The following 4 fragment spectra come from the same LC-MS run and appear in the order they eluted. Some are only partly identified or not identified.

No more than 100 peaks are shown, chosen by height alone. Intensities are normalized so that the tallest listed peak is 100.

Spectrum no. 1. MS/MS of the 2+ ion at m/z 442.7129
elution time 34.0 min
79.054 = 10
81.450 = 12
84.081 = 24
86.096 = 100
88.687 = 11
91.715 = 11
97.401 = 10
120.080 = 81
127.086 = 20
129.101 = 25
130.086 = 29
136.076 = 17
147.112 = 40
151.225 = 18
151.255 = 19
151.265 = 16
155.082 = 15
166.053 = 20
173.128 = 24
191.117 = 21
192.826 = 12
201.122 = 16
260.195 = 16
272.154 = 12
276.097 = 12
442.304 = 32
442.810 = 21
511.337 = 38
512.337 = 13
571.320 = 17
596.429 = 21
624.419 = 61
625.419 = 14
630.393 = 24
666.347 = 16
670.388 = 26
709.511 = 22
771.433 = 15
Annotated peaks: nothing assigned
Candidates: unknown

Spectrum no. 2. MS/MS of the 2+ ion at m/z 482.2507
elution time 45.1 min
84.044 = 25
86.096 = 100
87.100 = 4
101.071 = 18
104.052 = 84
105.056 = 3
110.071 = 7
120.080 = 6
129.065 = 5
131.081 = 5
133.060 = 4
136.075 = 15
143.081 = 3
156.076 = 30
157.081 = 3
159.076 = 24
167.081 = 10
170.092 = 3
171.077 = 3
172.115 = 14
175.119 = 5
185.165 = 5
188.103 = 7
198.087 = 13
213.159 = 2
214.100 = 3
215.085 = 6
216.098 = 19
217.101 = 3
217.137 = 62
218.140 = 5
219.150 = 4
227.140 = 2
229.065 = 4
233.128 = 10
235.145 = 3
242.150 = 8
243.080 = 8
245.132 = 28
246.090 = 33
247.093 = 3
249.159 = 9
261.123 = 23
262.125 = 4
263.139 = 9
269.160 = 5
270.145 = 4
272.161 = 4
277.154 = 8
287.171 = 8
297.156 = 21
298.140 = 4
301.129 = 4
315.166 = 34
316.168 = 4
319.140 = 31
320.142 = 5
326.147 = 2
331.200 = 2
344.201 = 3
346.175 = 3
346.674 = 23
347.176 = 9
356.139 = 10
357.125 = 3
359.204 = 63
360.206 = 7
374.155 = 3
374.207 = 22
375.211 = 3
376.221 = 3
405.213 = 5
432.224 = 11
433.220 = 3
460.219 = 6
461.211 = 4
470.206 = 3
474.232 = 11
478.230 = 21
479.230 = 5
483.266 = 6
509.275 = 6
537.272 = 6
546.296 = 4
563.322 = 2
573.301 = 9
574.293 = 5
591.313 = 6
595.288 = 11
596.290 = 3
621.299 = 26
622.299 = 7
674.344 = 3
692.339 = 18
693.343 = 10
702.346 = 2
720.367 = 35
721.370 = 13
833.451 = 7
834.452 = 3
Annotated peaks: nothing assigned
Candidates: no peptide assigned
Part of the spectrum fits: MLVFDPSR/2 at m/z 482.75, with y1 175.12; b2 245.13; b3 344.20; y3 359.20; y4 474.23; y5 621.30; y6 720.37; y7 833.45

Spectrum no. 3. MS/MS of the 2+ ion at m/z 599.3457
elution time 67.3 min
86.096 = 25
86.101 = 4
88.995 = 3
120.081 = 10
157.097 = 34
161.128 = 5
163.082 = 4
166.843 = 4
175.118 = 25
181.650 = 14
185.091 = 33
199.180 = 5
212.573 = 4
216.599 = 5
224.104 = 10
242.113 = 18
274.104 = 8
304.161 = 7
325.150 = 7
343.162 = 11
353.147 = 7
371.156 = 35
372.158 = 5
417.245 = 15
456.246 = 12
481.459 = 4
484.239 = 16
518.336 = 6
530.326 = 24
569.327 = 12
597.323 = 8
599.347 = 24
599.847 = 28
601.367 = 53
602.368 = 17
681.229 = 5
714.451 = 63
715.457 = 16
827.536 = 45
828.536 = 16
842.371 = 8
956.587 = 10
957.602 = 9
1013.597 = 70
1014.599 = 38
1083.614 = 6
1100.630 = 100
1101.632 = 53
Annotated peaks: Imm-L/I 86.10; a2 157.10; y1 175.12; b2 185.09; b3-H2O 224.10; b3 242.11; int(SGE) 274.10; y2 304.16; a4 343.16; b4-H2O 353.15; b4 371.16; b4 M+1 372.16; y3 417.25; a5 456.25; b5 484.24; y4 530.33; a6 569.33; b6 597.32; p++ 599.35; p++ M+1 599.85; y5 601.37; y5 M+1 602.37; y6 714.45; y6 M+1 715.46; y7 827.54; y7 M+1 828.54; y9 1013.60; y9 M+1 1014.60; y10 1100.63; y10 M+1 1101.63
Candidates: {"PSGELLALLER": 0.90}
Precursor mass error: +0.3 ppm; Stretches of unproven order: none

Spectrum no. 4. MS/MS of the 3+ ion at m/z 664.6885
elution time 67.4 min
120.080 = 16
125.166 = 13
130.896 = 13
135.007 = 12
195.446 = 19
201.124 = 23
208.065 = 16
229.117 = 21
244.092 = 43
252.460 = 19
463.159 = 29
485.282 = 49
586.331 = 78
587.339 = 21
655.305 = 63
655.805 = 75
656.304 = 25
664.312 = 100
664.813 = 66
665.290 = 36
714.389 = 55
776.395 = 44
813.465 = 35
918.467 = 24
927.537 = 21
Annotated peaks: nothing assigned
Candidates: no confident match

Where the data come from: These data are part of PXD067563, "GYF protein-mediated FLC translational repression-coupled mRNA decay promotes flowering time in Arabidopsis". The sample originates from Arabidopsis thaliana. The sample: material: seedlings; time: 1 week old; genotype: gyf-1 complemented with pGYF1-GYF1-GFP; treatment: GFP-Trap pull-down; extract: GFP-Trap immunoprecipitate, on-bead digest. The digestion used trypsin. The instrument was Orbitrap Eclipse, and the fragmentation method was HCD.